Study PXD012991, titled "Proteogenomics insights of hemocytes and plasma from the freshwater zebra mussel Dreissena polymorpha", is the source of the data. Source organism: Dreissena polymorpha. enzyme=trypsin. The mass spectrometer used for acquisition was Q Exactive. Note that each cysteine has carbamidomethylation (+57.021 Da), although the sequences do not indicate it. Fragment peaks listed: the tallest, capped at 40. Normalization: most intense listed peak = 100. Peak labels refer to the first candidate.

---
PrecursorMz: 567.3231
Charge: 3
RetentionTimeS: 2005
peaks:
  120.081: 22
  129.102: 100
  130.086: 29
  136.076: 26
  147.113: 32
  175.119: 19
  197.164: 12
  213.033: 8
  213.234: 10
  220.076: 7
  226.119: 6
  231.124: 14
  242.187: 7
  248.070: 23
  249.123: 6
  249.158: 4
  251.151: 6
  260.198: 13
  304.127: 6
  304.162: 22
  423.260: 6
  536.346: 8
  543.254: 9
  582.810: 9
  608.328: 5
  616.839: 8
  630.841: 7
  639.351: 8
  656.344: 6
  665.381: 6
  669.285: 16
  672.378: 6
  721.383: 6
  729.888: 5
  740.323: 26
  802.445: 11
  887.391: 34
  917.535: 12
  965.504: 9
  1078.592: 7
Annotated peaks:
ion	m/z
y1	147.113
y2	260.198
y3	423.260
y4	536.346
y5	665.381
y6	802.445
y7	965.504
y8	1078.592
y9++	608.328
y10++	672.378
y11++	729.888
b2	242.187
b9++	582.810
b10++	639.351
y1-H2O	129.102
y1-NH3	130.086
y11-NH3++	721.383
b10-NH3++	630.841
LYHE internal	543.254
imm Y	136.076
Best match: KIDKHLYHELYLK
Reliability: 0.99
Also possible: none in contention
PTMs: none | Calculated mass: 1698.9457 Da | Error: +1.0 ppm | Explained intensity: 54% | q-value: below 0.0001 | From protein: Ribosomal protein L19 (DPMN_022613, A0A9D4NQE4) | Residues: 114-126 | Order not fixed by the main ion series: K1-I2